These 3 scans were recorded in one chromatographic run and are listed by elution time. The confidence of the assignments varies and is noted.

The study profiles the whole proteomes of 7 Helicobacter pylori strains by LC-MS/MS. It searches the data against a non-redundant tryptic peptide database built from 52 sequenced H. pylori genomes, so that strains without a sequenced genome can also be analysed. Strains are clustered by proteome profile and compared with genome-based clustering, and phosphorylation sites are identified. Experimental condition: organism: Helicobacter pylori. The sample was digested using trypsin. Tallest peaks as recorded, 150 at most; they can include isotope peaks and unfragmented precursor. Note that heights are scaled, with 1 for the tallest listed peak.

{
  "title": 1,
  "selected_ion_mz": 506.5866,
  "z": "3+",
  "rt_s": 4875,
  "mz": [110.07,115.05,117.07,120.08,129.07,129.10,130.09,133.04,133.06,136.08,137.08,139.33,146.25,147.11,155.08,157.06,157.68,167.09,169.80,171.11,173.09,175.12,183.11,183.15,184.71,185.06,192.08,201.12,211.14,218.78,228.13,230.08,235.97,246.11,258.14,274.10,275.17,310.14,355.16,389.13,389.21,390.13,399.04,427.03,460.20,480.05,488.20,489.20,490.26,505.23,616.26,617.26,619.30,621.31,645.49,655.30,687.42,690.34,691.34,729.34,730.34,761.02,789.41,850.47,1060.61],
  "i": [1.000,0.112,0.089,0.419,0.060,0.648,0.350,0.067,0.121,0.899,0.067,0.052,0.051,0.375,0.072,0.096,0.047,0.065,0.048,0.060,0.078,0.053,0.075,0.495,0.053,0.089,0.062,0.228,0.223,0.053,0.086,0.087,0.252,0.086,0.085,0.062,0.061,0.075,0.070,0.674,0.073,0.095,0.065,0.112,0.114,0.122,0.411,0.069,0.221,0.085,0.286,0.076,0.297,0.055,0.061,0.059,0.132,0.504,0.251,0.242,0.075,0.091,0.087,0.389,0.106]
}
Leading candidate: (cam)-SEDVQLVAETNQK [75%]
Matched peaks:
ion	m/z
a1+	117.07
y1-H2O+	129.10
y1-NH3+	130.09
y1+	147.11
a2+	246.11
y2-NH3+	258.14
b2+	274.10
y2+	275.17
b3+	389.13
y3+	389.21
b3+ isotope	390.13
a4+	460.20
b4+	488.20
b4+ isotope	489.20
y4+	490.26
b5+	616.26
b5+ isotope	617.26
y5+	619.30
y6+	690.34
y6+ isotope	691.34
b6+	729.34
b6+ isotope	730.34
y7+	789.41

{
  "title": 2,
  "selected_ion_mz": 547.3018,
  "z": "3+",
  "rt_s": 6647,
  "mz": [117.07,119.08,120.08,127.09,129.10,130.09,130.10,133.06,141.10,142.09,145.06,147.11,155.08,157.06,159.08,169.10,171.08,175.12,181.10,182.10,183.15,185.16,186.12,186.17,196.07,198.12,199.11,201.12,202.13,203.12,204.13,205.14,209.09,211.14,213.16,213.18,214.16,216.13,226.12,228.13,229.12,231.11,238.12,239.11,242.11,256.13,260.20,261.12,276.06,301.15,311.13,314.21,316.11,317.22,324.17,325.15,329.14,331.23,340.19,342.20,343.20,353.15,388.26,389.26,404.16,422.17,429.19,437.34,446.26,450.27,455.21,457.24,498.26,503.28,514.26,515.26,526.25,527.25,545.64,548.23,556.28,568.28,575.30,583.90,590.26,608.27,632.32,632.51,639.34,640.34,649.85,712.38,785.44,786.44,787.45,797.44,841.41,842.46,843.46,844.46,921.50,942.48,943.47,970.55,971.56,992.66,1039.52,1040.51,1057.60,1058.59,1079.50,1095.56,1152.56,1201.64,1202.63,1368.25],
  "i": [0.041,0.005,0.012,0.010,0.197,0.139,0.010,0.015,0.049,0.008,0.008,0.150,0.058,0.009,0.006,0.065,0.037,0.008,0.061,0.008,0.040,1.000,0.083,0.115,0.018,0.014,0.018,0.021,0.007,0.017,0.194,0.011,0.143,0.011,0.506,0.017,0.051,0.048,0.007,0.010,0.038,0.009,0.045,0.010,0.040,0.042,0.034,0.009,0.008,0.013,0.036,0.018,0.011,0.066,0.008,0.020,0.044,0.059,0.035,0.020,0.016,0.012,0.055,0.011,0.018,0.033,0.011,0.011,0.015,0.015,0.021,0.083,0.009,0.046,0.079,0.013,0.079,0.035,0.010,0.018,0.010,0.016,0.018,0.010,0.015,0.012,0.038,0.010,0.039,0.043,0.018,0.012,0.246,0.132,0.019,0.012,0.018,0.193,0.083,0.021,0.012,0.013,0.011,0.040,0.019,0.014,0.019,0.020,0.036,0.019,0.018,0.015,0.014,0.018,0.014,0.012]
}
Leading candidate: LVEPGSSK(cam)PIEDALK [20%] or LVEPGSSK(cam)PIEDAIK [20%] or LVEPGSSKPIED(cam)ALK [15%] or LVEPGSSKPIE(cam)DALK [10%]
Matched peaks for the leading candidate:
ion	m/z
int GS-CO	117.07
int PG-CO	127.09
y1-H2O+	129.10
y1-NH3+	130.09
int GS	145.06
y1+	147.11
int PG	155.08
int PI-CO	183.15
a2+	185.16
a2+ isotope	186.17
int VE-CO	201.12
int PI	211.14
b2+	213.16
b2+ isotope	214.16
int VE	229.12
int PGS	242.11
y2+	260.20
a3+	314.21
int EDA	316.11
int PGSS	329.14
y3+	331.23
int PIE	340.19
b3+	342.20
int IEDA	429.19
y4+	446.26
int PIED	455.21
int SSK(cam)P	457.24
int PGSSK(cam)	514.26
int PGSSK(cam) isotope	515.26
int PIEDA	526.25
int PIEDA isotope	527.25
y5+	575.30
int PIEDAL	639.34
y12++	649.85
y7+	785.44
y7+ isotope	786.44
y7+ 2nd isotope	787.45
y8+	970.55
y8+ isotope	971.56
y9+	1057.60
y11+	1201.64

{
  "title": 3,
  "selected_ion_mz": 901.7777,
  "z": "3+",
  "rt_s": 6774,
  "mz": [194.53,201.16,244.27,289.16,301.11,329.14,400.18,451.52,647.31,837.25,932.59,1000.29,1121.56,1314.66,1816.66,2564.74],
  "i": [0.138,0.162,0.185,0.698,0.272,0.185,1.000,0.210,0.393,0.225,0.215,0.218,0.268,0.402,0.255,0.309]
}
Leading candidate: VDNAVASFDPDQKPIVDKDDKDNR picked at isotope +2 [60%]
Matched peaks:
ion	m/z
y2+	289.16
int DNA	301.11
b3+	329.14
b4+	400.18
y5+	647.31
y11+	1314.66